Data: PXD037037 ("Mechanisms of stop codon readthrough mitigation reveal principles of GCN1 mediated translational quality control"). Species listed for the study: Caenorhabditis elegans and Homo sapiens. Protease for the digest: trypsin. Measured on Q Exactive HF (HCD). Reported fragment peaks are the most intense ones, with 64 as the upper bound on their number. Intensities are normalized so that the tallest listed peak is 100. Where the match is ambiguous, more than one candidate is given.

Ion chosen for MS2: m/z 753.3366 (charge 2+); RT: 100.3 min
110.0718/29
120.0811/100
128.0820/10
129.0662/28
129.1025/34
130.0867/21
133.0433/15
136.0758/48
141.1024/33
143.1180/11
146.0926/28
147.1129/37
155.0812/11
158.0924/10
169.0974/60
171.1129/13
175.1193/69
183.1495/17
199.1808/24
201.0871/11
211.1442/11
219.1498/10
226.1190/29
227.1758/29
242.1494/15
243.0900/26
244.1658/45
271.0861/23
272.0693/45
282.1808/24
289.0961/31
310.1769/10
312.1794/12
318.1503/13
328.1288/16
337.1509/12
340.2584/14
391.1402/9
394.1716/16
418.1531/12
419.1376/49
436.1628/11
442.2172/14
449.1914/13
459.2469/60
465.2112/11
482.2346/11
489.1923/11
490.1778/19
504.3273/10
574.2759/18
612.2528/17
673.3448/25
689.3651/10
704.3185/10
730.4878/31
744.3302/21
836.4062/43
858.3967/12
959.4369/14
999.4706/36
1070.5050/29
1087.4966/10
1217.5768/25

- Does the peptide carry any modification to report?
  Yes. What should be reported: carbamidomethylation on C2.

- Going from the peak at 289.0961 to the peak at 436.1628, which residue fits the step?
  The gap amounts to 147.0667; the matching residue is phenylalanine (F) at residue mass 147.0684.

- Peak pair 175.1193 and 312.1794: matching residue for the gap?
  The distance between the peaks is 137.0601, which fits the residue mass of histidine (H), 137.0589.

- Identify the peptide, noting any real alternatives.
  QC[Carbamidomethyl]FAYYVDFHR
Certainty: firm

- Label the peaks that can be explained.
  {"110.0718": "immonium H", "120.0811": "immonium F", "133.0433": "immonium C(cam)", "136.0758": "immonium Y", "158.0924": "y1-NH3", "175.1193": "y1", "271.0861": "b2-H2O", "272.0693": "b2-NH3", "289.0961": "b2", "312.1794": "y2", "418.1531": "b3-H2O", "419.1376": "b3-NH3", "436.1628": "b3", "442.2172": "y3-NH3", "459.2469": "y3", "489.1923": "b4-H2O", "490.1778": "b4-NH3", "574.2759": "y4", "673.3448": "y5", "744.3302": "parent-H2O(2+)", "836.4062": "y6", "999.4706": "y7", "1070.5050": "y8", "1217.5768": "y9"}

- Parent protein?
  Cytochrome oxidase c subunit VIb (cox-6b, Q9BL34, Caenorhabditis elegans), residues 65 to 75.